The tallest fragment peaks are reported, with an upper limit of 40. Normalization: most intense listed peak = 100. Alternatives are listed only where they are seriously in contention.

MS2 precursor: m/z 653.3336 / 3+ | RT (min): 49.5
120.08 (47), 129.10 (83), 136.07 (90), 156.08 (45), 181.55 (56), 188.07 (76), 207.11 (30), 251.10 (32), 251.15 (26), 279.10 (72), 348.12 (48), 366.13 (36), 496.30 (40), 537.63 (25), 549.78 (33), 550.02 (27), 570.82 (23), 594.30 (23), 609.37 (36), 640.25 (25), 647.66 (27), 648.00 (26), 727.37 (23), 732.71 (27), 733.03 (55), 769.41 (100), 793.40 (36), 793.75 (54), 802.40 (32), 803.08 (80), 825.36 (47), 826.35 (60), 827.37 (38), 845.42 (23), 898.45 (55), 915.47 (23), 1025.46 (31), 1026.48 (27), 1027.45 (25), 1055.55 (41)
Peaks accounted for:
769.41: y6+
898.45: y7+
120.08: F immonium
156.08: y1+
496.30: y4+
647.66: p-NH3+++
845.42: b14++
915.47: y15++
Possible sequences: {"KNLLFNDNTEC[+57.0215]LARLH": "90%"}
Modifications: carbamidomethylation on C11
Formula: C84H136N26O26S
Theoretical neutral mass: 1956.9840 Da
Share of listed intensity explained: 21%
Protein match: Lactotransferrin (LTF, P02788)
Taxon: Homo sapiens
Stretches of unproven order: N2-T9, C11-L12, A13-R14

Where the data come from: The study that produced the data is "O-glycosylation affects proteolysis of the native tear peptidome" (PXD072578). The material is from Homo sapiens. Recorded for this sample: material: tear fluid; extract: endogenous peptides (10 kDa filtrate). Peptides analyzed as is, no protease digest. Mass spectrometer Orbitrap Eclipse, fragmentation HCD.